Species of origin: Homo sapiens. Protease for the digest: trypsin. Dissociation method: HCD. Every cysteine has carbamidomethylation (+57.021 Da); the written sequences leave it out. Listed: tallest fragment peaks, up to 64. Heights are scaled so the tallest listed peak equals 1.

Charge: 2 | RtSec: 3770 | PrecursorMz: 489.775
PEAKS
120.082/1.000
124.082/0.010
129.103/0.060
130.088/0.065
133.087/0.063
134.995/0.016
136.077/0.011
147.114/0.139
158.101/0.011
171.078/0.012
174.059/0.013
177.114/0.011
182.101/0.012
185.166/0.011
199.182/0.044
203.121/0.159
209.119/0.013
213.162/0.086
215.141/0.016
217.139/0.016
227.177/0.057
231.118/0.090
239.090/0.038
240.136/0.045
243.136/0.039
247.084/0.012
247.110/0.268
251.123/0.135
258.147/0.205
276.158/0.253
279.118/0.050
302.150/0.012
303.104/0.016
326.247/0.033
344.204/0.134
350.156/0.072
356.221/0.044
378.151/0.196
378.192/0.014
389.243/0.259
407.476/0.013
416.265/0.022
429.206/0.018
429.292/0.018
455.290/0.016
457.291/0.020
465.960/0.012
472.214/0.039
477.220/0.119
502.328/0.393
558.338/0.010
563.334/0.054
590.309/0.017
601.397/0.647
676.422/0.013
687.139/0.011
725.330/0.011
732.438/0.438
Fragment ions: 147.114 [y1 +K], 276.158 [y2 +E], 389.243 [y3 +I], 502.328 [y4 +L], 601.397 [y5 +V], 732.438 [y6 +M], 247.110 [b2 +[+42.0106]-GF], 378.151 [b3 +M], 477.220 [b4 +V], 590.309 [b5 +L], 129.103 [y1-H2O], 130.088 [y1-NH3], 258.147 [y2-H2O], 350.156 [a3], 185.166 [internal VL-CO], 199.182 [internal LI-CO], 203.121 [internal MV-CO], 213.162 [internal VL], 215.141 [internal IE-CO], 227.177 [internal LI], 231.118 [internal MV], 243.136 [internal IE], 251.123 [internal FM-CO], 279.118 [internal FM], 326.247 [internal VLI], 344.204 [internal MVL], 356.221 [internal LIE], 455.290 [internal VLIE], 457.291 [internal MVLI], 120.082 [Imm-F]
Sequence: [+42.0106]-GFMVLIEK (very strong)
Mods: acetylation on the N-terminus
Formula: C46H75N9O12S
Monoisotopic mass: 977.5256 Da
Bond coverage: 6 of 7
Observed mass: 977.535 Da
Order taken from the database: G1-F2